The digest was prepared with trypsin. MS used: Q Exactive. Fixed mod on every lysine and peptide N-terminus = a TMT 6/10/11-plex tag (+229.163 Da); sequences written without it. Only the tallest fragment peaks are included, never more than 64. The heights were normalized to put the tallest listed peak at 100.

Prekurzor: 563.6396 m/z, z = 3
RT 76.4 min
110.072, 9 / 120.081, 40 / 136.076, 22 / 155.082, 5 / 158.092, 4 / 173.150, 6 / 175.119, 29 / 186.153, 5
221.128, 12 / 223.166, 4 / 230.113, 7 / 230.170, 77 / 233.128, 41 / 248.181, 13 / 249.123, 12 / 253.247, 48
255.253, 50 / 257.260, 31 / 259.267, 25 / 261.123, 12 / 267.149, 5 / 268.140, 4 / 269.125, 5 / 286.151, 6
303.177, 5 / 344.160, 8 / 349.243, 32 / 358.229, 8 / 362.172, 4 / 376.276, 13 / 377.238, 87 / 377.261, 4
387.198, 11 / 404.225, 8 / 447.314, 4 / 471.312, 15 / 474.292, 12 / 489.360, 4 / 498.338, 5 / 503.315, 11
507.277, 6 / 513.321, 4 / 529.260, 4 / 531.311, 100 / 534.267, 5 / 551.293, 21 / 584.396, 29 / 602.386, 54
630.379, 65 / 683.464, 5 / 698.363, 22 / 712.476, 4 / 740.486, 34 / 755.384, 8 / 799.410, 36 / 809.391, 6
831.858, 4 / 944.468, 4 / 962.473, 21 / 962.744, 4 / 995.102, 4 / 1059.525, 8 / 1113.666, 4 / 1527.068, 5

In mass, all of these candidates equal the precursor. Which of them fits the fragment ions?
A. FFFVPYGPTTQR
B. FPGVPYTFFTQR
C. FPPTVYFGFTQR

Answer: B, FPGVPYTFFTQR. The counts of b and y ions that match are 4 for A, 12 for B and 7 for C.

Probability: 99%
Annotation: imm F 120.081; imm Y 136.076; int(PG) 155.082; y1-NH3 158.092; y1 175.119; int(TF-CO) 221.128; int(TQ) 230.113; cleaved tag 230.170; int(PY-CO) 233.128; int(TF) 249.123; int(PY) 261.123; y2-NH3 286.151; y2 303.177; int(PYT-H2O) 344.160; a1 349.243; int(PYT) 362.172; b1 377.238; y3-NH3 387.198; y3 404.225; b2 474.292; a3 503.315; b3 531.311; y4-NH3 534.267; y4 551.293; a4 602.386; b4 630.379; y5 698.363; y6 799.410; y7-H2O 944.468; y7 962.473; y8 1059.525